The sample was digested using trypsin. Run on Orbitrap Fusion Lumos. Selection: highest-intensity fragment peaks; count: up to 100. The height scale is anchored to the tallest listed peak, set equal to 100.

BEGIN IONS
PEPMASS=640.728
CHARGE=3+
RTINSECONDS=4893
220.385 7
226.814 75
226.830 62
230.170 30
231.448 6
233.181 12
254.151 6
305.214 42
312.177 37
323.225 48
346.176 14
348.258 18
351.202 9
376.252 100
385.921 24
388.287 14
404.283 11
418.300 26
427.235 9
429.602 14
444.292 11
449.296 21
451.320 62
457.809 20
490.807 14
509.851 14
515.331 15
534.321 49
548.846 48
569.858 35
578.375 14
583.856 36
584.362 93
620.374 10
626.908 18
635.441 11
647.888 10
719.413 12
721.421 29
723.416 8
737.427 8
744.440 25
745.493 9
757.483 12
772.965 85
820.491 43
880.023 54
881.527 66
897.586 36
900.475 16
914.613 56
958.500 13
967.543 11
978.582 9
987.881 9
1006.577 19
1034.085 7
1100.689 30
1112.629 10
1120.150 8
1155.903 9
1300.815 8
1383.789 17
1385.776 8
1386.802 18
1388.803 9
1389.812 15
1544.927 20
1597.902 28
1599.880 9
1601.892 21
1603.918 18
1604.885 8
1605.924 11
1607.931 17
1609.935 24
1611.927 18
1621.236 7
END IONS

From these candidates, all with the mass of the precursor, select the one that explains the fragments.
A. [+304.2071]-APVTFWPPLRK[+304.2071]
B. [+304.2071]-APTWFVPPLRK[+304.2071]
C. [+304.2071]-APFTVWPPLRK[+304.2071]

C

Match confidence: 99%
Peak assignments:
305.214,cleaved tag
346.176,internal PFT
348.258,a1+
376.252,b1+
449.296,y5-NH3++
451.320,y1+
457.809,y5++
620.374,b3+
721.421,b4+
772.965,y10++
820.491,b5+
897.586,y5-NH3+
914.613,y5+
1006.577,b6+
1100.689,y6+
1300.815,y8+
1544.927,y10+